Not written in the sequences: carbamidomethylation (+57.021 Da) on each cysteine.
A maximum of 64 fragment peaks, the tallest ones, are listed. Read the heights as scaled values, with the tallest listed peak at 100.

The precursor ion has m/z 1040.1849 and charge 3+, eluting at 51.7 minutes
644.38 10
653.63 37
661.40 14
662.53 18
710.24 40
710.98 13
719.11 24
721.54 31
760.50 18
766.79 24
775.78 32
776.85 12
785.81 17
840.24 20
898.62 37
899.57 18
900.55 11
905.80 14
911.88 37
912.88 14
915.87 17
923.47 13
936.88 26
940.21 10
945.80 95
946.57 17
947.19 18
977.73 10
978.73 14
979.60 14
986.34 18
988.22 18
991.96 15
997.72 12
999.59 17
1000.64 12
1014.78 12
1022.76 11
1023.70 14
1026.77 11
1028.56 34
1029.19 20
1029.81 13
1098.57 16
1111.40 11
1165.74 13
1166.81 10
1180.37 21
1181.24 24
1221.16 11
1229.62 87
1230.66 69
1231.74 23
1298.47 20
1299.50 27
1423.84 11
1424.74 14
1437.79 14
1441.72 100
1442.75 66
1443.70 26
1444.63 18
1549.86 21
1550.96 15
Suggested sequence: ALSDHHVYLEGTLLKPN[+0.9840]MVTPGHACTQK
Probability correct: 80%
Next best: ALSDHHVYLEGTLLKPNMVTPGHACTQ[+0.9840]K 10%
These differ only in where the modification sits.
Observed mass: 3117.533 Da
Fragment assignments, assuming the first:
* 999.59 = y9
* 1229.62 = y11
* 1441.72 = y13
* 721.54 = y13^2
* 785.81 = y14^2
* 977.73 = y18^2
* 1180.37 = y21^2
* 1298.47 = y23^2
* 911.88 = y24^3
* 661.40 = b6
* 760.50 = b7
* 923.47 = b8
* 1165.74 = b10
* 662.53 = b12^2
* 719.11 = b13^2
* 1549.86 = b14
* 775.78 = b14^2
* 945.80 = b17^2
* 1111.40 = b20^2
* 898.62 = y16^2 or y8
* 1098.57 = y10 or y20^2
* 1000.64 = y9 iso1
* 1166.81 = b10 iso1
* 1230.66 = y11 iso1
* 1442.75 = y13 iso1
* 1550.96 = b14 iso1

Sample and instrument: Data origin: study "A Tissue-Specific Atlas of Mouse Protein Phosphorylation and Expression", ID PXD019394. The material is from Mus musculus. Conditions of this sample: run type: fraction series; material: brain; extract: whole proteome, in-gel tryptic digest; fraction: 9. Enzyme used for proteolysis: trypsin. The measurements used LTQ Orbitrap as the mass spectrometer and CID for fragmentation. MS2 resolution: low (0.5 m/z tolerance).